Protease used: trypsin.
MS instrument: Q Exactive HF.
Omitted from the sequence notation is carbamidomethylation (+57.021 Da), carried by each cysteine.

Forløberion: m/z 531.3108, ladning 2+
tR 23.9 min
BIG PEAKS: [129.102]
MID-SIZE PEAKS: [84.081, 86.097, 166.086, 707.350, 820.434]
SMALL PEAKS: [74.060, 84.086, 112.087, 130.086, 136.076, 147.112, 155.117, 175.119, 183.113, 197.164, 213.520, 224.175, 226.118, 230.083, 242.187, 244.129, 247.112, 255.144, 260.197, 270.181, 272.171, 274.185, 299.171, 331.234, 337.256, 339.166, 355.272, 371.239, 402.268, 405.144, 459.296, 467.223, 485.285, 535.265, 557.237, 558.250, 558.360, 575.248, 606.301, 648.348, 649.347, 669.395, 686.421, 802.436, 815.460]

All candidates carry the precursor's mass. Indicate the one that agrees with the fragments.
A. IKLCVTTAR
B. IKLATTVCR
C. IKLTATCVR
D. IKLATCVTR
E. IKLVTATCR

C

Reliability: secure
Peak annotations: {"y(1)": 175.119, "y(2)": 274.185, "y(4)": 535.265, "y(5)": 606.301, "y(6)": 707.350, "y(7)": 820.434, "b(2)": 242.187, "b(3)": 355.272, "b(2)-H2O": 224.175, "b(3)-H2O": 337.256, "imm T": 74.060, "imm K-NH3": 84.081, "imm L/I": 86.097, "imm R-NH3": 112.087}